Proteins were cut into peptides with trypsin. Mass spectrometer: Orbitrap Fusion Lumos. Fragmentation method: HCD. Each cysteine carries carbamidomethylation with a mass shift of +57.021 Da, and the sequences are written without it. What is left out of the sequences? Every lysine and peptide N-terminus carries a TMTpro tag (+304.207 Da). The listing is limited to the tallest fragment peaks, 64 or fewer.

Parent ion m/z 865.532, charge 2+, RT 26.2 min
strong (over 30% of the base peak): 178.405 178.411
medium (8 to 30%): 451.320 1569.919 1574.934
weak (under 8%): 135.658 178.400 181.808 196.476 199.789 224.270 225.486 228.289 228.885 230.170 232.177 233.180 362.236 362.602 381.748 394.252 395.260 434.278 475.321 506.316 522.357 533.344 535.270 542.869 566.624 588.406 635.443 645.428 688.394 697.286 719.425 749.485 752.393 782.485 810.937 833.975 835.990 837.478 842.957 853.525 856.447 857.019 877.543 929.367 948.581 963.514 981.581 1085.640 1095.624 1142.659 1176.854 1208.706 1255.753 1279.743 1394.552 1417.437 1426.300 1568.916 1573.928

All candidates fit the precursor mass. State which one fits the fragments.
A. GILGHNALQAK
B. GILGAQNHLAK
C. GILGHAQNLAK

GILGHAQNLAK, candidate C.

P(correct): 0.99
Labelled peaks:
ion	m/z
b1+	362.236
y1+	451.320
b2+	475.321
y2+	522.357
b3+	588.406
y3+	635.443
b4+	645.428
y4+	749.485
b5+	782.485
b6+	853.525
precursor-NH3++	857.019
y5+	877.543
y6+	948.581
b7+	981.581
y7+	1085.640
b8+	1095.624
y8+	1142.659
b9+	1208.706
y9+	1255.753
b10+	1279.743